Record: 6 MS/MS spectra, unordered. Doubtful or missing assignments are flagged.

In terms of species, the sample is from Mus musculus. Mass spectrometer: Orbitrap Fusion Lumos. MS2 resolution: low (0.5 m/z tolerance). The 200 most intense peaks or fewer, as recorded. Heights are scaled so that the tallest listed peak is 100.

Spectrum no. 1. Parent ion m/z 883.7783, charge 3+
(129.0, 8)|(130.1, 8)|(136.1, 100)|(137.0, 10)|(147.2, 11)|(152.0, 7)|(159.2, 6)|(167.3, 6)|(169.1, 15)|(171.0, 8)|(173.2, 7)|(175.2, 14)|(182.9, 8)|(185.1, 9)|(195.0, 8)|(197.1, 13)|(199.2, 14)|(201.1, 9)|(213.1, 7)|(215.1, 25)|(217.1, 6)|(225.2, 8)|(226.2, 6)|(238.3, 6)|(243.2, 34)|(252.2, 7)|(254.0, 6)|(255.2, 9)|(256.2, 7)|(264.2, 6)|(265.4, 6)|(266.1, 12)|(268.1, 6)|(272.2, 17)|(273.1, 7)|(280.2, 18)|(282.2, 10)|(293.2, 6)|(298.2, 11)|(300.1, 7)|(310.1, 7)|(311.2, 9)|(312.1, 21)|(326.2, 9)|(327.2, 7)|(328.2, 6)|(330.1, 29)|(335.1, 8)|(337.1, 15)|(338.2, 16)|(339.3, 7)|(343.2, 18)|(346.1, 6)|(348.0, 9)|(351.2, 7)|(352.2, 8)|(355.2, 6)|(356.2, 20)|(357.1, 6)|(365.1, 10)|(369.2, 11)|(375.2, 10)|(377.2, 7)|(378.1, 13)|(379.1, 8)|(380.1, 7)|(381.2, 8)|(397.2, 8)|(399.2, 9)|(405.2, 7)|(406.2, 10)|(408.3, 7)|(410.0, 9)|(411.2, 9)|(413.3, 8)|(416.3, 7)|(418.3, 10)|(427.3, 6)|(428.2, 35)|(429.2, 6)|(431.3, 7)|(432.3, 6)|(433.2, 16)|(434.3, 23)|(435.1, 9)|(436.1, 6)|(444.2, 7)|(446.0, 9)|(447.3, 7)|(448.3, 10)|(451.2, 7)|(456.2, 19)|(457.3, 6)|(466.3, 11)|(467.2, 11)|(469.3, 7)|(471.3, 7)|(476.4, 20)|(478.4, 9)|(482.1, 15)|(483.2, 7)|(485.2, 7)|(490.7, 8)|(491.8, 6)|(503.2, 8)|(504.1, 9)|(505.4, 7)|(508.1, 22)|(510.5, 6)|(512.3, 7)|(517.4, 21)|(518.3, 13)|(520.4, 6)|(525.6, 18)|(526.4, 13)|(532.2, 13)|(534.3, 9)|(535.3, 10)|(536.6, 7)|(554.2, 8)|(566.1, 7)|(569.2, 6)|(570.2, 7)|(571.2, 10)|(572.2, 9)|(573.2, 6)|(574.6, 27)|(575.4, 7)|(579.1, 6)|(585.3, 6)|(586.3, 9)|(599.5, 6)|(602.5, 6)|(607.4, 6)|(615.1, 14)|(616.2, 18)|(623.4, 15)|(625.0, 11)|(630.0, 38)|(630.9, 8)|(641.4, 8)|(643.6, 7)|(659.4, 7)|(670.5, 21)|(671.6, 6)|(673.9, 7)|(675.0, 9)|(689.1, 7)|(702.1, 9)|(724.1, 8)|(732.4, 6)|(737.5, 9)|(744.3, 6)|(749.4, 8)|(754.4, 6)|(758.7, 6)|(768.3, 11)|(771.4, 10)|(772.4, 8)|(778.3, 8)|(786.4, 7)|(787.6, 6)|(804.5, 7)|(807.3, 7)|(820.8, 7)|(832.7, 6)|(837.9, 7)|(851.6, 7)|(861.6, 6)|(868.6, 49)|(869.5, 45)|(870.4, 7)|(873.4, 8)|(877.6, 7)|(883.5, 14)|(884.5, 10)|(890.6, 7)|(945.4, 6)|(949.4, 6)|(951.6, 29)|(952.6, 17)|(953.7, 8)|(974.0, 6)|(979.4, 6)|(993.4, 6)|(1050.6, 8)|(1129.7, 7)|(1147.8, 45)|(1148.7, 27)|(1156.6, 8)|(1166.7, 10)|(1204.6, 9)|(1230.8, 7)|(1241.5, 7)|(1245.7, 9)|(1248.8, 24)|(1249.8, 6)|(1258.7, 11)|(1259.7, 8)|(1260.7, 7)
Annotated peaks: 175.2: y_1+ | 215.1: a_2+ | 225.2: b_2-H2O+ | 243.2: b_2+ | 255.2: y_2-NH3+ | 272.2: y_2+ | 338.2: b_3-H2O+ | 343.2: y_3+ | 356.2: b_3+ | 357.1: b_3+ 13C | 456.2: y_4+ | 457.3: y_4+ 13C | 469.3: b_4+ | 670.5: y_6+ | 671.6: y_6+ 13C | 771.4: y_7+ | 868.6: y_8+ | 951.6: y_9-H3PO4+ | 952.6: y_9-H3PO4+ 13C | 1050.6: y_10-H3PO4+ | 1147.8: y_21++ or y_11-H3PO4+ | 1204.6: b_11+ | 1245.7: y_11+
Likeliest peptide: ELILSSEPS[Phospho]PAVTPVT[Phospho]PTTLIAPR (85%)
Chemical formula: C112H191N27O42P2
Mass error: +0.6 ppm
Intensity explained: 18%
Taxon: Mus musculus

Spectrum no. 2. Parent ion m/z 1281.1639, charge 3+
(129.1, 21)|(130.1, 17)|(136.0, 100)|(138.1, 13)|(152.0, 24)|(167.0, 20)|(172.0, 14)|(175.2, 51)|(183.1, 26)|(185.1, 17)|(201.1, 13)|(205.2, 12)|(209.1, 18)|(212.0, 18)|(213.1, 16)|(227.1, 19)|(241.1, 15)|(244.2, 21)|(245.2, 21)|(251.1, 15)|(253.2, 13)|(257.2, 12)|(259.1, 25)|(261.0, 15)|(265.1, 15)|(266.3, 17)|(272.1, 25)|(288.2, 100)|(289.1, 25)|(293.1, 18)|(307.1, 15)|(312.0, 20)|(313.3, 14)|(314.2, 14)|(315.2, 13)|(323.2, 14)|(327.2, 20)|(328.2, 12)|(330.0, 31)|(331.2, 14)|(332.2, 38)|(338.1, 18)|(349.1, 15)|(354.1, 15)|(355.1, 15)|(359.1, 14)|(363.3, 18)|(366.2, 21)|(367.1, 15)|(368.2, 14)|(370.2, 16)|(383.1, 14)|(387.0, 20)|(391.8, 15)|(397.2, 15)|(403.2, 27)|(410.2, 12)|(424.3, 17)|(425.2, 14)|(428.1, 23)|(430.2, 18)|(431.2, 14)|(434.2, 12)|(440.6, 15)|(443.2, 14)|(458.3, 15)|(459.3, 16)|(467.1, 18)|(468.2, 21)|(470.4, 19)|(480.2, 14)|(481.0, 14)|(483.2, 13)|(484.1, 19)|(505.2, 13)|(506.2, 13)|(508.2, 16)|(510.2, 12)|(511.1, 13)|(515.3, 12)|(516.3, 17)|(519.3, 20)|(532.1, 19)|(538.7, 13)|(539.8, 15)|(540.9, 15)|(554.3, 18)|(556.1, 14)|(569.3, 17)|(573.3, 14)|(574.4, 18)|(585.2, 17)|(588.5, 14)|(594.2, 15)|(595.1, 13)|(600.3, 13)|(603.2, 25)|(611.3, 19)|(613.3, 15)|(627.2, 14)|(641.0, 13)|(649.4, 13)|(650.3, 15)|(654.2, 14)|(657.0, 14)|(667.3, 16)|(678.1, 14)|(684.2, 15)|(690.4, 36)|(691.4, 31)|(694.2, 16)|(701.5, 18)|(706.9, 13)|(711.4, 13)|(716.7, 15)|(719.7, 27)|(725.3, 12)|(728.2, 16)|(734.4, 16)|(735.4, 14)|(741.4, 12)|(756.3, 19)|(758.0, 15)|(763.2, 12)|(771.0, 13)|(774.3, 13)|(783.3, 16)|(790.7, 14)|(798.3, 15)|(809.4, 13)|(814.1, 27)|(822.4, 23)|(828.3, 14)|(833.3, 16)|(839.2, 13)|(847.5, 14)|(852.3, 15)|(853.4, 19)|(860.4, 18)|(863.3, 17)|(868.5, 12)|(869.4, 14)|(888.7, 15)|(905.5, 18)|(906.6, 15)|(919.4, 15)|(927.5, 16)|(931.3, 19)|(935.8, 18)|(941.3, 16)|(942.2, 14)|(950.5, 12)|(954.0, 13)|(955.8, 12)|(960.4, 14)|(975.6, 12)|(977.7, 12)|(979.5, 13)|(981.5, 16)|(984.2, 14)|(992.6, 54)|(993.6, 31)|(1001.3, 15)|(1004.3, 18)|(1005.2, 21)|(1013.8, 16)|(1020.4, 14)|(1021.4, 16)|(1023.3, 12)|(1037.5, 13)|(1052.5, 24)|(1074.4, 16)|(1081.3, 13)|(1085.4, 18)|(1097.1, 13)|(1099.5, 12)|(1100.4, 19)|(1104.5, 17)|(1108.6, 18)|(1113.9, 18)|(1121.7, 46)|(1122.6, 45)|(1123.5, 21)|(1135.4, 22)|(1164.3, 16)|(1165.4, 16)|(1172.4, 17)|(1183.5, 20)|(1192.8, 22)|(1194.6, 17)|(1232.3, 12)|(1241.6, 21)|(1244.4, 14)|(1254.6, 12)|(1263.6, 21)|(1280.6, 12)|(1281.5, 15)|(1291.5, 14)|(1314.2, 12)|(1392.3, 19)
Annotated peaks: nothing assigned
Likeliest peptide: unknown

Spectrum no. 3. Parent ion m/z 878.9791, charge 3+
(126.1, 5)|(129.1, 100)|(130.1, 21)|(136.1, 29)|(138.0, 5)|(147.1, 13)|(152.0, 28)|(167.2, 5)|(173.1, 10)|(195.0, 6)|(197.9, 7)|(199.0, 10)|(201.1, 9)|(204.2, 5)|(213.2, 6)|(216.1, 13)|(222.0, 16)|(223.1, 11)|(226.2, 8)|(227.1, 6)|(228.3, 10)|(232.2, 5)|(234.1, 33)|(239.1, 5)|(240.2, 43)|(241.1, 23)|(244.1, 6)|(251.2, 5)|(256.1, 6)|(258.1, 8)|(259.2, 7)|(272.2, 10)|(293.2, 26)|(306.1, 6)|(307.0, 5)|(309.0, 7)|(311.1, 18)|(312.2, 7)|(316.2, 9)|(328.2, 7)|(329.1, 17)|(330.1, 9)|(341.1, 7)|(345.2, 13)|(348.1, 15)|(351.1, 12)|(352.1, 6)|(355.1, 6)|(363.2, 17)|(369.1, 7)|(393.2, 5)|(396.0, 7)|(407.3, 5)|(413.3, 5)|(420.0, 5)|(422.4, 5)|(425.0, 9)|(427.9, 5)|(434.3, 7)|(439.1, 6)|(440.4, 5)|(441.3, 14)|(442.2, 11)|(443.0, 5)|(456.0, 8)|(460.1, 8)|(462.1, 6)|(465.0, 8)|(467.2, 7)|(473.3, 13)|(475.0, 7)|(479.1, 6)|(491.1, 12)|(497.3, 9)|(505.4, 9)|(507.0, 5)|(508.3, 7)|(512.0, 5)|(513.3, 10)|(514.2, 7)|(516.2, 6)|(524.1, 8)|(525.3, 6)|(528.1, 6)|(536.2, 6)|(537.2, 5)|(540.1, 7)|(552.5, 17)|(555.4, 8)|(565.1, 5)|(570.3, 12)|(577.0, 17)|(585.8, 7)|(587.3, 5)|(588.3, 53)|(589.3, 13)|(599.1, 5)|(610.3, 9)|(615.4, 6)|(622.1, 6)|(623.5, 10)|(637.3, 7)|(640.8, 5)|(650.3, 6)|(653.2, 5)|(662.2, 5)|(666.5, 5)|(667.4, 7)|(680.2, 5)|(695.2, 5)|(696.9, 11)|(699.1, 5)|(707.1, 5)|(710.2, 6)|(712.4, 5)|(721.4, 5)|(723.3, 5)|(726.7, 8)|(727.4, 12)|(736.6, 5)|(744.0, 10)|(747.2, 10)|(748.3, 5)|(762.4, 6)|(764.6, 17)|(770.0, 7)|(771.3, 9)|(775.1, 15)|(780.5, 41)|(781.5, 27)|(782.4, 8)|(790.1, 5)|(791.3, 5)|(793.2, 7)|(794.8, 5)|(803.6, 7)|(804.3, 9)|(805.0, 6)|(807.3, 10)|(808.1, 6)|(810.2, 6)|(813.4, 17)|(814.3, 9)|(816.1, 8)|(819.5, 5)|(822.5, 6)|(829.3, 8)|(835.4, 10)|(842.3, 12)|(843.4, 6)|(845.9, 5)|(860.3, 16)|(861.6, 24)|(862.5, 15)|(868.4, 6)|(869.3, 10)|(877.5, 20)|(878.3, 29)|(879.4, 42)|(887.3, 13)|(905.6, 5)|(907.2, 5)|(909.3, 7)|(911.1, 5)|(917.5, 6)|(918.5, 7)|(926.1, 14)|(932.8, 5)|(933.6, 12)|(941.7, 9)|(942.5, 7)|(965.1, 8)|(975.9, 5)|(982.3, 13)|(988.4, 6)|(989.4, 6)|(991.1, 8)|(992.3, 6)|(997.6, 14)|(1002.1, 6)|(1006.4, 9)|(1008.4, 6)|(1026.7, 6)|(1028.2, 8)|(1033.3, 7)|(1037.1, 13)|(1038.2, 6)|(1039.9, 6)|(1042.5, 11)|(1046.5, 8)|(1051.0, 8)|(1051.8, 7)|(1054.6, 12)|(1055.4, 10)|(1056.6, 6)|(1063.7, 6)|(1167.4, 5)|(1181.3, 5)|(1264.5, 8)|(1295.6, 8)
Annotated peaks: nothing assigned
Likeliest peptide: unknown

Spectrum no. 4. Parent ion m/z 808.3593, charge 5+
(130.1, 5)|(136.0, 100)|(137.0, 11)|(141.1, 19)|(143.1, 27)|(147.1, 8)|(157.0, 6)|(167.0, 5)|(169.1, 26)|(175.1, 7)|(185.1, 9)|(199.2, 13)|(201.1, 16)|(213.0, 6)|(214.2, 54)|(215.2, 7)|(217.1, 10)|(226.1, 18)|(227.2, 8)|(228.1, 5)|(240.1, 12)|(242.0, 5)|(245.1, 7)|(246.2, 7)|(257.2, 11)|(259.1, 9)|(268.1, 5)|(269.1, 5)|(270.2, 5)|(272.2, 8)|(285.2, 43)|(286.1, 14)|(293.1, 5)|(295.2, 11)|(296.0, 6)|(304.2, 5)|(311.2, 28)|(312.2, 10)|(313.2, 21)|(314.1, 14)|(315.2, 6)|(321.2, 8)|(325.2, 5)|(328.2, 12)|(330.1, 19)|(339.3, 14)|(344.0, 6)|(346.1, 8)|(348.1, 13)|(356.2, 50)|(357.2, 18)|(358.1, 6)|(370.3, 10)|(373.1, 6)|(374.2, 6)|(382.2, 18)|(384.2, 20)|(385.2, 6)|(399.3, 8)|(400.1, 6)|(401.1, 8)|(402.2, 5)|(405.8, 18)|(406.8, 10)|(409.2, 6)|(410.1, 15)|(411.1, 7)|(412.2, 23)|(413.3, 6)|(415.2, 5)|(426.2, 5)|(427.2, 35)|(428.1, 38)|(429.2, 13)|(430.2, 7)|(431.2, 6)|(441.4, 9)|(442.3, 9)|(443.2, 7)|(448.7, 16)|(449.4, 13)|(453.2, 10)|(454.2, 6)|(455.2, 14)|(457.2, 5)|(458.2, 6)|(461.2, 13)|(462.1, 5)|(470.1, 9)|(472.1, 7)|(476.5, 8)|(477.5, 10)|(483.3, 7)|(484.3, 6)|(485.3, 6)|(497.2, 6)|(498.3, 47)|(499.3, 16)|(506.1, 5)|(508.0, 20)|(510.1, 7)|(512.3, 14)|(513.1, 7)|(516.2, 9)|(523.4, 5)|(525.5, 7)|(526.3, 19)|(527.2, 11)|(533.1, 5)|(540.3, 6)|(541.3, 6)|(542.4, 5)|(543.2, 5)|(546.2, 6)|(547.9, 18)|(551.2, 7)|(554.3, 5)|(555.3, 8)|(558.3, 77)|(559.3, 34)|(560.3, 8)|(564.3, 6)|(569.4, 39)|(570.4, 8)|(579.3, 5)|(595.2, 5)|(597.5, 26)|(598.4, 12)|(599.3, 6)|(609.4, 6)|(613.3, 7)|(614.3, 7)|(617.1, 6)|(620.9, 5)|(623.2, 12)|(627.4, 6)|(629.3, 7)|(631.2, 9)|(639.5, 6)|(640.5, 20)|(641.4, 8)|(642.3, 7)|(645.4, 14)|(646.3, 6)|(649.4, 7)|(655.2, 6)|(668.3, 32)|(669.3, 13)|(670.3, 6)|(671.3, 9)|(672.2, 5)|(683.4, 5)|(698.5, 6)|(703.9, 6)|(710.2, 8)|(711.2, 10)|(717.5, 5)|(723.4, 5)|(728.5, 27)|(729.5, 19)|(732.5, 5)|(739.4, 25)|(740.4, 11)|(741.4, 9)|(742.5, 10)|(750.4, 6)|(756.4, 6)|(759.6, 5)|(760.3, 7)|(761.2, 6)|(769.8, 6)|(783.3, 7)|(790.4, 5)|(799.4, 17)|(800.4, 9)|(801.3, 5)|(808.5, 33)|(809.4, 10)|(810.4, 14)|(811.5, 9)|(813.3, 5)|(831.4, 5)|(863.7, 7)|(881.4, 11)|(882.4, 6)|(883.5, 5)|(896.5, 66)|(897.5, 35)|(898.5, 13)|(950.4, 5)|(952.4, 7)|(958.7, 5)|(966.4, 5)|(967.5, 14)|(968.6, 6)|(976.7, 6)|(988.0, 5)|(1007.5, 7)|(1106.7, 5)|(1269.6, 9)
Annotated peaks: nothing assigned
Likeliest peptide: no confident match

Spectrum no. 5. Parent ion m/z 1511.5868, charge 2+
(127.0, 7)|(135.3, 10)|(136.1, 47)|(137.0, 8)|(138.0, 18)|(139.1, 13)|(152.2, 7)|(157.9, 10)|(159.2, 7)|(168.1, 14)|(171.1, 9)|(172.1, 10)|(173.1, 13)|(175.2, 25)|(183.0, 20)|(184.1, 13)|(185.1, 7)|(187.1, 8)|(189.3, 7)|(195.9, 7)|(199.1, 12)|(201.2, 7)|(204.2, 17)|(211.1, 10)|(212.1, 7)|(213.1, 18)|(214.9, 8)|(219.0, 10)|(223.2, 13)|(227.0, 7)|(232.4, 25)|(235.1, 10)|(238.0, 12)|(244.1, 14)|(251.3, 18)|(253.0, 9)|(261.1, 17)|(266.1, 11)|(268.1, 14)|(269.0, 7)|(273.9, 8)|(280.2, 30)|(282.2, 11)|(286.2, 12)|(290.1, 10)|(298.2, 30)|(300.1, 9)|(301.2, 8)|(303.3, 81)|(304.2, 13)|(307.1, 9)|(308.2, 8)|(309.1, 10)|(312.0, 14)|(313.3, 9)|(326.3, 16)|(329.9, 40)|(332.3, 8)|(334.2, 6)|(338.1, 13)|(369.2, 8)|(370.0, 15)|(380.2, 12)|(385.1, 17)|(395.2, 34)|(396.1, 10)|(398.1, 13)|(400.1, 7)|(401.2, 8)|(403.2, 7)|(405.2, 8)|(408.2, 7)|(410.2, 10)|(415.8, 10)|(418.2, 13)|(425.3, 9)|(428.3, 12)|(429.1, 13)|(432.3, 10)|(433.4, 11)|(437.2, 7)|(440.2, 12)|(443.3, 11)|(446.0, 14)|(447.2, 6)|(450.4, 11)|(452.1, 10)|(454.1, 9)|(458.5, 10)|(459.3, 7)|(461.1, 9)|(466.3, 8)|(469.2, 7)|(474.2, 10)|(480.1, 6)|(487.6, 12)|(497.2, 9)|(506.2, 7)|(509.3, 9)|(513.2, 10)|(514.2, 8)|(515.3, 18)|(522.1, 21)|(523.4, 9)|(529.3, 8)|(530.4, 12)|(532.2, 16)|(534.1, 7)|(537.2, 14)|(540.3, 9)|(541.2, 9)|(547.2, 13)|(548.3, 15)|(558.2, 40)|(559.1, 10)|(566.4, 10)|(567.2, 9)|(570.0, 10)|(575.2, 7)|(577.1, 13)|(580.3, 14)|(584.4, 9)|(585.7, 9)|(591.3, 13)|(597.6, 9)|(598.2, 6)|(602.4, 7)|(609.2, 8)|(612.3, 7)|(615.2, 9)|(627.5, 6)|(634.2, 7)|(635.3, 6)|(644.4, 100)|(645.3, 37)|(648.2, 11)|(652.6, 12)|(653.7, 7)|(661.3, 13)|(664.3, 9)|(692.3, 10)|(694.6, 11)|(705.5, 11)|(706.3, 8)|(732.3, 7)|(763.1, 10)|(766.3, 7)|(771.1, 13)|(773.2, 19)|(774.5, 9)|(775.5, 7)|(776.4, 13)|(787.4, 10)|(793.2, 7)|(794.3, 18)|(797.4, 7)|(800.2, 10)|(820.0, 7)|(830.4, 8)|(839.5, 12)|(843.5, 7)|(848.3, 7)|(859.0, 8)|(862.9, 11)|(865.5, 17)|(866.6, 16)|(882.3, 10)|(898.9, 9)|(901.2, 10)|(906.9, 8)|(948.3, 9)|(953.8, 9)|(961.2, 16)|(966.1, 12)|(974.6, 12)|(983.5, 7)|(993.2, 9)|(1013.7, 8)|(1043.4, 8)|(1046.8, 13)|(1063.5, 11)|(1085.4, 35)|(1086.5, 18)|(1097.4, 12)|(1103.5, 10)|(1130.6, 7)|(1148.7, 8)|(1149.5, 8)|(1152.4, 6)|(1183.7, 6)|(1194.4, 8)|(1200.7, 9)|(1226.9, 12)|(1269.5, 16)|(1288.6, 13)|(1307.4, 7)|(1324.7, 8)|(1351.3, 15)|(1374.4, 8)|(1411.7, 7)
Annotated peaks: nothing assigned
Likeliest peptide: no confident match

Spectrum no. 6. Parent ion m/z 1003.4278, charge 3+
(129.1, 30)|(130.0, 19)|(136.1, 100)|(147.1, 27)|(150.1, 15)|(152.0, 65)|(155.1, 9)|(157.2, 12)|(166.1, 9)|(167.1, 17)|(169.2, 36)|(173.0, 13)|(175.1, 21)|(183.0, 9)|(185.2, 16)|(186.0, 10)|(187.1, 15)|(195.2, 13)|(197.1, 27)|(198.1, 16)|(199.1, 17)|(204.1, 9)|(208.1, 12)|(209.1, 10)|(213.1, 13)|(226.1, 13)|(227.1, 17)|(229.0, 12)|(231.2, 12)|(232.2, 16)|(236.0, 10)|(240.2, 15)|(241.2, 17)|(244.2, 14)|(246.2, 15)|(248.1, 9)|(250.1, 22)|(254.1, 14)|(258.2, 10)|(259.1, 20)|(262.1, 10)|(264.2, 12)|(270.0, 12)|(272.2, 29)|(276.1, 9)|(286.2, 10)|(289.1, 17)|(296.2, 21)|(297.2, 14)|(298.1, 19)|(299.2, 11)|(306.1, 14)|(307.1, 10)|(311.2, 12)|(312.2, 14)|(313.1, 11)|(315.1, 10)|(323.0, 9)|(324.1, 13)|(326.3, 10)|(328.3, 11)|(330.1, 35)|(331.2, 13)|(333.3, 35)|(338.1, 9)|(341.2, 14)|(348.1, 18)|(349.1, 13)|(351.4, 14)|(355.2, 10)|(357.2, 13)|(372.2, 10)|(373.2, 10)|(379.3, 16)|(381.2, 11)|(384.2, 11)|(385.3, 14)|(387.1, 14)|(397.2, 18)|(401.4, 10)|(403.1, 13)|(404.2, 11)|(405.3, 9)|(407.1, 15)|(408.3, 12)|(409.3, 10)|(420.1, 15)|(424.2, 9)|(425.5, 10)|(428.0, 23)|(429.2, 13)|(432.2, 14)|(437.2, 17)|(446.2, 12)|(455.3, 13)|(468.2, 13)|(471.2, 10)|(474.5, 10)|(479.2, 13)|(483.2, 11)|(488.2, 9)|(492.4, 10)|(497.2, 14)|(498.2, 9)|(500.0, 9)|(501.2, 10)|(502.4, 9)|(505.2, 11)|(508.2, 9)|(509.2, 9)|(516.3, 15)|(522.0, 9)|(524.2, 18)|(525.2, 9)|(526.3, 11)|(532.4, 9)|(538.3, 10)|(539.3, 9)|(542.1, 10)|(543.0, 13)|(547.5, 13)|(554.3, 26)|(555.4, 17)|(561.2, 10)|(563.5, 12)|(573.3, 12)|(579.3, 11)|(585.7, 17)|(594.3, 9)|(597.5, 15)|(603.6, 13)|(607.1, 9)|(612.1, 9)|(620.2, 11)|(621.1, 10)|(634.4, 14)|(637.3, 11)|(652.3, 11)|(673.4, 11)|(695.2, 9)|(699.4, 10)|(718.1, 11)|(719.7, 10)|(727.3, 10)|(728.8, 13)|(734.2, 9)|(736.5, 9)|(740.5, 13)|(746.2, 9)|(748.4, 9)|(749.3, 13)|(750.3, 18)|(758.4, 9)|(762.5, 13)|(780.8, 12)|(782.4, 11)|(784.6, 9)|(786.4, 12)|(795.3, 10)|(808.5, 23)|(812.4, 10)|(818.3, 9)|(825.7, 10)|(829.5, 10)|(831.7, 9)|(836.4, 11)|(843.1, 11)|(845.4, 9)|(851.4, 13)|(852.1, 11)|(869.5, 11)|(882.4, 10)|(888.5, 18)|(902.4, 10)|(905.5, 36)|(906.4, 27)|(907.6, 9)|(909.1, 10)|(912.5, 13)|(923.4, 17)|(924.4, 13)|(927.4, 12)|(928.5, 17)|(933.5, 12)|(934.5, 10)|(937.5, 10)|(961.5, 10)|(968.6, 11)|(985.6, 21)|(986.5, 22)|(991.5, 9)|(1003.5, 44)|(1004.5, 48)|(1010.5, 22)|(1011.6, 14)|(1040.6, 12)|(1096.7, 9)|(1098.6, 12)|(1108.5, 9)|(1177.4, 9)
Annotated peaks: nothing assigned
Likeliest peptide: no confident match